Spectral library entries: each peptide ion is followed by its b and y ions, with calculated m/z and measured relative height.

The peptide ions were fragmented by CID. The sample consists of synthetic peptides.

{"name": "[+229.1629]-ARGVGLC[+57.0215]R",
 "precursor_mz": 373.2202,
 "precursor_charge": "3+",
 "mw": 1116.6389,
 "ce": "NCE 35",
 "peaks": [[175.119, 45, "y(1)"], [224.620, 4, "y(3)^2"], [229.158, 33, "b(2)^2"], [253.131, 9, "y(4)^2"], [257.669, 8, "b(3)^2"], [301.207, 15, "b(1)"], [307.203, 9, "b(4)^2"], [331.176, 9, "y(6)^2"], [335.150, 53, "y(2)"], [392.256, 52, "b(6)^2"], [409.227, 8, "y(7)^2"], [448.234, 17, "y(3)"], [457.308, 3, "b(2)"], [472.271, 70, "b(7)^2"], [505.255, 100, "y(4)"], [514.330, 1, "b(3)"], [604.324, 6, "y(5)"], [661.345, 15, "y(6)"], [670.420, 3, "b(5)"], [783.504, 2, "b(6)"]]}

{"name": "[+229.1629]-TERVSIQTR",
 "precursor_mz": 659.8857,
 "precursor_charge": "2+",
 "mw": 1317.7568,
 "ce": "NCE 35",
 "peaks": [[259.158, 10, "y(4)^2"], [276.167, 20, "y(2)"], [331.218, 20, "b(1)"], [352.208, 20, "y(6)^2"], [358.219, 5, "b(4)^2"], [401.735, 10, "b(5)^2"], [404.225, 10, "y(3)"], [430.259, 40, "y(7)^2"], [458.277, 10, "b(6)^2"], [460.260, 60, "b(2)"], [494.780, 15, "y(8)^2"], [517.309, 20, "y(4)"], [522.306, 35, "b(7)^2"], [572.830, 65, "b(8)^2"], [604.341, 40, "y(5)"], [616.362, 100, "b(3)"], [703.410, 65, "y(6)"], [715.430, 10, "b(4)"], [802.462, 15, "b(5)"], [859.511, 45, "y(7)"], [915.546, 15, "b(6)"], [1043.605, 35, "b(7)"], [1144.652, 75, "b(8)"]]}

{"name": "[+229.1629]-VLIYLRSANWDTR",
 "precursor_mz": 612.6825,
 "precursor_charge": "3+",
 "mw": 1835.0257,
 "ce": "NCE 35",
 "peaks": [[276.167, 20, "y(2)"], [494.331, 1, "b(6)^2"], [555.407, 2, "b(3)"], [577.273, 2, "y(4)"], [630.387, 2, "b(9)^2"], [718.470, 1, "b(4)"], [754.404, 1, "y(12)^2"], [780.940, 100, "b(11)^2"], [831.554, 2, "b(5)"], [849.385, 1, "y(7)"]]}

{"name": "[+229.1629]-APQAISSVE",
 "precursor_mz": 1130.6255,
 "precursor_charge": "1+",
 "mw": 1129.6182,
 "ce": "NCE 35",
 "peaks": [[398.260, 2, "b(2)"], [526.319, 16, "b(3)"], [534.277, 3, "y(5)"], [597.356, 47, "b(4)"], [605.314, 2, "y(6)"], [710.440, 76, "b(5)"], [797.472, 41, "b(6)"], [830.425, 51, "y(8)"], [884.504, 57, "b(7)"], [983.572, 100, "b(8)"]]}